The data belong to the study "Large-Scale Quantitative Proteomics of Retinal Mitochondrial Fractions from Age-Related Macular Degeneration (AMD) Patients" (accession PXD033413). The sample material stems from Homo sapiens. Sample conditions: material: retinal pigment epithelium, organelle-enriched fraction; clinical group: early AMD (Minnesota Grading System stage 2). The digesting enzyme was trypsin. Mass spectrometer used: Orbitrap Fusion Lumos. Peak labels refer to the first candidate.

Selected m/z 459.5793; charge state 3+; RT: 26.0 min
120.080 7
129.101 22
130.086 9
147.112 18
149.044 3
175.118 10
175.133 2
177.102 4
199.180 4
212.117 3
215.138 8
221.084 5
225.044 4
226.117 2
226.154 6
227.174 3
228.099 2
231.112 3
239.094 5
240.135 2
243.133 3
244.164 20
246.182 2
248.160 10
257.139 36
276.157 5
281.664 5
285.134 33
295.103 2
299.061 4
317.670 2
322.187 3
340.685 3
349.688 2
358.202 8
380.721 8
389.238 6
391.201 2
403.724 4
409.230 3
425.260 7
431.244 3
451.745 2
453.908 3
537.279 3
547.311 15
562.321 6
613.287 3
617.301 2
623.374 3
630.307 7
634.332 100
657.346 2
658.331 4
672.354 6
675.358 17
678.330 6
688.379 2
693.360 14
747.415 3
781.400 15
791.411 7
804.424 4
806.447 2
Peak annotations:
147.112 → y1 +K
276.157 → y2 +E
389.238 → y3 +L
547.311 → y5 +SA
634.332 → y6 +S
317.670 → y6^2
747.415 → y7 +L
129.101 → b2^2 +KK
630.307 → b5 +DEE
130.086 → y1-NH3
617.301 → y6-NH3
613.287 → b5-NH3
453.908 → p-NH3^3
Candidate peptides:
1) KKDEELSSALEK (confidence 99%)
Mods: none | Calculated mass: 1375.7195 Da | Matched intensity: 37% | Protein match: Tumor susceptibility gene 101 protein (TSG101, Q99816) | Residues: 293-304 | Taxon: Homo sapiens